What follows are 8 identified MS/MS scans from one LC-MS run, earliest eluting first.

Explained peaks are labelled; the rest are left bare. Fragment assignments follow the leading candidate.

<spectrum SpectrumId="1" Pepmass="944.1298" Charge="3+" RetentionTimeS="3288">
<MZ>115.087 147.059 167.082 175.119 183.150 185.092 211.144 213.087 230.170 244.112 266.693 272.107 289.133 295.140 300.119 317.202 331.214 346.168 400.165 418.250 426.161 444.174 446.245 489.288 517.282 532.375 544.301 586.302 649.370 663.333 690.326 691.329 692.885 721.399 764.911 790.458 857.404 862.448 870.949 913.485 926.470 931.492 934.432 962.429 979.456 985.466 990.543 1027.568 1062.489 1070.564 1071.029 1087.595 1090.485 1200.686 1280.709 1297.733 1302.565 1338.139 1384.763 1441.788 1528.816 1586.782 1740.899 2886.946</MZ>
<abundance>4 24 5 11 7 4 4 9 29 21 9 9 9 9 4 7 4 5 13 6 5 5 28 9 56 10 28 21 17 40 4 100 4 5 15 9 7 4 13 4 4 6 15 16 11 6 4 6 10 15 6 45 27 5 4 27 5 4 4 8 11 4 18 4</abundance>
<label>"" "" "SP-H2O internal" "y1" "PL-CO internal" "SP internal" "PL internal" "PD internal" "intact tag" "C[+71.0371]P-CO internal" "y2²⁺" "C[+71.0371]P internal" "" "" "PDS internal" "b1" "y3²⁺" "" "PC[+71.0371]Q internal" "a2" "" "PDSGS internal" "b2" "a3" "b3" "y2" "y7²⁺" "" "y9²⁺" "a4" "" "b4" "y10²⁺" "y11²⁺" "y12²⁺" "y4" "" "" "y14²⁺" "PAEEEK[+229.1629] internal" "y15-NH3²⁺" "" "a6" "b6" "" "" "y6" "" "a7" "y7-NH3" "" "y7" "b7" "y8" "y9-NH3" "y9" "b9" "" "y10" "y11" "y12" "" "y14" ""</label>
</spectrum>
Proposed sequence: [+229.1629]-SEAC[+71.0371]PC[+71.0371]QPDSGSPLPAEEEK[+229.1629]R - 0.90
Measured neutral mass: 2829.368 Da

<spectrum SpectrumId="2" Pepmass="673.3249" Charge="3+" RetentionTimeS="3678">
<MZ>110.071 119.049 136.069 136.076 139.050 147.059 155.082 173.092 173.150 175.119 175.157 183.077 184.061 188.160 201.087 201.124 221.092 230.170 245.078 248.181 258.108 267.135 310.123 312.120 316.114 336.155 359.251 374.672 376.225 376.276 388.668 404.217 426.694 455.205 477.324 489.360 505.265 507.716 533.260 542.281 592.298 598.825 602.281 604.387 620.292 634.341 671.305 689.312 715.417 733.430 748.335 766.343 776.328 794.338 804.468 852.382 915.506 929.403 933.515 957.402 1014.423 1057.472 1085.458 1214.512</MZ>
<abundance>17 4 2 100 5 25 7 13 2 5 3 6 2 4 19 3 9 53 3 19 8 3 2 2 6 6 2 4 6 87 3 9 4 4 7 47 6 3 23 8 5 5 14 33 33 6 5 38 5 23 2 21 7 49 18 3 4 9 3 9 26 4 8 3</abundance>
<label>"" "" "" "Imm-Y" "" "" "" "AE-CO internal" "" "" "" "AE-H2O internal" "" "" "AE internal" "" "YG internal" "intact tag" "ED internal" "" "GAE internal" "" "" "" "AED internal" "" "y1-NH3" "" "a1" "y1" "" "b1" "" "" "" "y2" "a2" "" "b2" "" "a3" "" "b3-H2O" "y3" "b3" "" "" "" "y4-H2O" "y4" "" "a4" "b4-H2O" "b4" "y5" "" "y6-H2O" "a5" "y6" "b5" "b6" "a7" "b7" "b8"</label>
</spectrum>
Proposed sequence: [+229.1629]-C[+71.0371]ESC[+71.0371]YGAEAEDIK[+229.1629] - 0.90
Measured neutral mass: 2016.953 Da

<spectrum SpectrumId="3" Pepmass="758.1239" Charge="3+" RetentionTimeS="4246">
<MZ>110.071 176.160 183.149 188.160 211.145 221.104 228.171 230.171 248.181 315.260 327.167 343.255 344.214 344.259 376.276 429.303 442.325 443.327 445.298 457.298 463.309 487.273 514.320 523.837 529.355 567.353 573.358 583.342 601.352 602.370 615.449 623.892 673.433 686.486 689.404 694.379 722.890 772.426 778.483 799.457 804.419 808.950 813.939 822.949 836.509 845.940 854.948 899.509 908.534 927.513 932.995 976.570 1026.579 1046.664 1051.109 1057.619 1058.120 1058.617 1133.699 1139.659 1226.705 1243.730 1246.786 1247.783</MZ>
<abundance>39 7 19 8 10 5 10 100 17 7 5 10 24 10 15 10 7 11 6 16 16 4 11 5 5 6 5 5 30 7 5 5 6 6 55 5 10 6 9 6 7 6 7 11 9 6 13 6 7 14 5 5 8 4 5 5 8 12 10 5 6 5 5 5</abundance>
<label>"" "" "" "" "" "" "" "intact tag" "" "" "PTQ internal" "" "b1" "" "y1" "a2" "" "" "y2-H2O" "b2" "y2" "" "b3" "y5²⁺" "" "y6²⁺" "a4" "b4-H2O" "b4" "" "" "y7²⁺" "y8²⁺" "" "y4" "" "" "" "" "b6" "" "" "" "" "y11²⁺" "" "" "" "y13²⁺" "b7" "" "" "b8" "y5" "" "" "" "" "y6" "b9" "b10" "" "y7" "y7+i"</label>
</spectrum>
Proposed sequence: (+229.16)-NLGSPTQVISK(+229.16)PESK(+229.16) - 0.99
Calculated monoisotopic mass: 2271.3407 Da
Intensity explained: 56%
Cleavages seen: 12 of 14
Measured neutral mass: 2271.350 Da

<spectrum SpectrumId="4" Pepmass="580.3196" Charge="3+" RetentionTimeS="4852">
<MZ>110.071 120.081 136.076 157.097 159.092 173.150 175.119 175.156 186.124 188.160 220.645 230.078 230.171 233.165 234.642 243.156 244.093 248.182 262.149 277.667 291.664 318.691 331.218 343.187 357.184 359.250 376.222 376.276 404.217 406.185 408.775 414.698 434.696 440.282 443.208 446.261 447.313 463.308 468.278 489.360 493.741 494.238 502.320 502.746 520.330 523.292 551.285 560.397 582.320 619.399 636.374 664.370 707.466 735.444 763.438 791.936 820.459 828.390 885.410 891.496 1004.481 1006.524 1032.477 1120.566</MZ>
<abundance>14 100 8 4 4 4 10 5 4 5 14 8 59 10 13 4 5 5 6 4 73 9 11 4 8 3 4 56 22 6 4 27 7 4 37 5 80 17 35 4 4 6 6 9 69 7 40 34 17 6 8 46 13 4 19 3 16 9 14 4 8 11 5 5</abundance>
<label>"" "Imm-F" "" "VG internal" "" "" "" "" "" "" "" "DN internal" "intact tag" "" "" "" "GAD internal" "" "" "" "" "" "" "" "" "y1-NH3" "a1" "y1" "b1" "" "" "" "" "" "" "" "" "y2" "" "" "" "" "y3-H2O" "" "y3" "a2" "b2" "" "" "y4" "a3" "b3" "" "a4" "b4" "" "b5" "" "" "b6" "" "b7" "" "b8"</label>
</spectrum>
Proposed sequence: [+229.1629]-C[+71.0371]FIVGADNVGSK[+229.1629] - 0.90
Measured neutral mass: 1737.937 Da

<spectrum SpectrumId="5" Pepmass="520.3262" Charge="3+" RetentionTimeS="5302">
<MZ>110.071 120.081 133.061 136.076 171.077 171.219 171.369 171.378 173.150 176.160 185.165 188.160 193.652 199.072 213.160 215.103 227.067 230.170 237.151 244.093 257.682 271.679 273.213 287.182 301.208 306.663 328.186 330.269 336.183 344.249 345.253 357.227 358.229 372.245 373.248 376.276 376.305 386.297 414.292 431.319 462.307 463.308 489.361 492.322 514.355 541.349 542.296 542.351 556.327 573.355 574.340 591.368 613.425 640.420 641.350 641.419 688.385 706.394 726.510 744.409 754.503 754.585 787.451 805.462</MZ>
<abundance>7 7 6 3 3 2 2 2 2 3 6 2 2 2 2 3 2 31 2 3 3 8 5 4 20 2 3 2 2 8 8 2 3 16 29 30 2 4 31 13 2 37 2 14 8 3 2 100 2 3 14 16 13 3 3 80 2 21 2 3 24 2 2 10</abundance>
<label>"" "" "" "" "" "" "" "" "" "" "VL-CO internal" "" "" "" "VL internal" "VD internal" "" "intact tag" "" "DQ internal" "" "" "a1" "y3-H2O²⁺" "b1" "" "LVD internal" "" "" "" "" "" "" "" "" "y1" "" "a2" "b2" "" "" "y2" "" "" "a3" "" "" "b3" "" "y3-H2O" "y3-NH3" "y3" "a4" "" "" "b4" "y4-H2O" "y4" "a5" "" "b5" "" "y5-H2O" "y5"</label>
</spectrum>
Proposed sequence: (+229.16)-ALQVLVDQSK(+229.16) - 0.99
Calculated monoisotopic mass: 1557.9496 Da
Intensity explained: 73%
Cleavages seen: 9 of 9
Measured neutral mass: 1557.957 Da

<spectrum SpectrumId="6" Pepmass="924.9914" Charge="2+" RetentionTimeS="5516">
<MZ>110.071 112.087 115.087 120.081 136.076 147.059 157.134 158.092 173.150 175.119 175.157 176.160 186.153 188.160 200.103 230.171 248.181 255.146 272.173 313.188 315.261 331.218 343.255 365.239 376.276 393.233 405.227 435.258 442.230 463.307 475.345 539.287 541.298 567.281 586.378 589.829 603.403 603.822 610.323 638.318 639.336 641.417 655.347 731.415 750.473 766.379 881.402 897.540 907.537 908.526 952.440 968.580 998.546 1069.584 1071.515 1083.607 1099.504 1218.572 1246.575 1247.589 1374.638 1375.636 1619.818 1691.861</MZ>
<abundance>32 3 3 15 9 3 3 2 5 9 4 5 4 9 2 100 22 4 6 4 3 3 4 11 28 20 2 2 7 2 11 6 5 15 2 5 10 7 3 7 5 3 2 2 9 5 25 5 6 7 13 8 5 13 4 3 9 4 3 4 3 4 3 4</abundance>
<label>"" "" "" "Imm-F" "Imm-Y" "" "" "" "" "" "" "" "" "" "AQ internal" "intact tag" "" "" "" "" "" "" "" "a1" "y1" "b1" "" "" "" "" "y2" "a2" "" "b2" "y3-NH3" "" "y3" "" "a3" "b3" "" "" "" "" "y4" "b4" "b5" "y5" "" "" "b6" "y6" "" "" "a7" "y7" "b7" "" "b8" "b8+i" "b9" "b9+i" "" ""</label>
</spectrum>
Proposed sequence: [+229.1629]-YC[+71.0371]AQDAFFQVK[+229.1629] - 0.90
Measured neutral mass: 1847.968 Da

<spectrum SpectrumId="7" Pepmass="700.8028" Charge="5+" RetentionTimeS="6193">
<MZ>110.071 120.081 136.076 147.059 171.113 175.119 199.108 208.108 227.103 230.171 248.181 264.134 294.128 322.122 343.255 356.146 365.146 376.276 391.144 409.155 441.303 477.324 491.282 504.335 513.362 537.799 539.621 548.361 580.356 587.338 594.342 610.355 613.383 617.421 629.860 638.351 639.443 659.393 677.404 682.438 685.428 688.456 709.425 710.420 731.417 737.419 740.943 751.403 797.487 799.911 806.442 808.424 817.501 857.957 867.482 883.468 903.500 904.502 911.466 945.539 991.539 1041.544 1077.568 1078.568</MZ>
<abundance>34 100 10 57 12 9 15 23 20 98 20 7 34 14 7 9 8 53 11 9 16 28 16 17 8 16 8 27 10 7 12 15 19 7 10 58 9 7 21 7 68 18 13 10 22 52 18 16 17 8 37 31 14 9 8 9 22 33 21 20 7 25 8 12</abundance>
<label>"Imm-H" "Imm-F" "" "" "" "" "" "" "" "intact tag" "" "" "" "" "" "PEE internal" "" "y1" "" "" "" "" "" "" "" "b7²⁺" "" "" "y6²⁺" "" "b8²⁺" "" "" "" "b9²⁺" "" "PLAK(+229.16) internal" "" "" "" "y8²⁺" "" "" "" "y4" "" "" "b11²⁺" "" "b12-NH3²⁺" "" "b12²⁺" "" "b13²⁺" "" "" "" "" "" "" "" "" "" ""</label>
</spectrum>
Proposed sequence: (+229.16)-TELHLNHLAENNVFGIVPLAK(+229.16)PEEK(+229.16) - 0.90
Calculated monoisotopic mass: 3498.9807 Da
Intensity explained: 37%
Cleavages seen: 10 of 24
Measured neutral mass: 3498.978 Da

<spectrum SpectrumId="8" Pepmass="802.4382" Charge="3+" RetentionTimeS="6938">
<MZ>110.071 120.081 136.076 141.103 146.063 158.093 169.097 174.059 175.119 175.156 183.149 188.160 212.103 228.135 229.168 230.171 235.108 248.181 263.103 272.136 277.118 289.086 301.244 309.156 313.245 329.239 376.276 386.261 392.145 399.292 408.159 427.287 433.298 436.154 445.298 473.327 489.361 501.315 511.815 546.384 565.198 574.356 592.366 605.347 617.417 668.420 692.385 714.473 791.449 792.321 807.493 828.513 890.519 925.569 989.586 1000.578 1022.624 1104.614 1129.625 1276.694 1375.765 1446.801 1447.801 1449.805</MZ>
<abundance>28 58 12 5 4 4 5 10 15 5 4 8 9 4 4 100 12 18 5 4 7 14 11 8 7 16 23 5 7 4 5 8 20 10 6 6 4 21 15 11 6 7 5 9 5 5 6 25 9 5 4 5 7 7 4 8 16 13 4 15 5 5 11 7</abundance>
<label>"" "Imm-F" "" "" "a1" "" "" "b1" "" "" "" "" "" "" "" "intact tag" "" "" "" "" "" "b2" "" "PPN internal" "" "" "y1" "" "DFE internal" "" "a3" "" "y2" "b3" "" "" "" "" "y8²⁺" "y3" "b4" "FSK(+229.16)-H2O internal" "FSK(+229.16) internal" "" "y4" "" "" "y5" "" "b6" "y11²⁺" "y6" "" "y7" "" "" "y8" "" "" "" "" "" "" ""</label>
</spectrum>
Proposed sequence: (+42.01)-MDFENLFSK(+229.16)PPNPALGK(+229.16) - 0.99
Calculated monoisotopic mass: 2404.2866 Da
Intensity explained: 52%
Cleavages seen: 13 of 16
Measured neutral mass: 2404.293 Da

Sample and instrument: The sample was obtained from Homo sapiens. FASP trypsin digestion, 6-plex TMT labelling, HPLC peptide fractionation, TiO2 phosphopeptide enrichment; nano-LC (EASY-nLC 1000) C18 gradient with formic acid/acetonitrile, Orbitrap Exploris 480, DDA top-15 HCD. Enzyme used for proteolysis: trypsin. These are HCD spectra.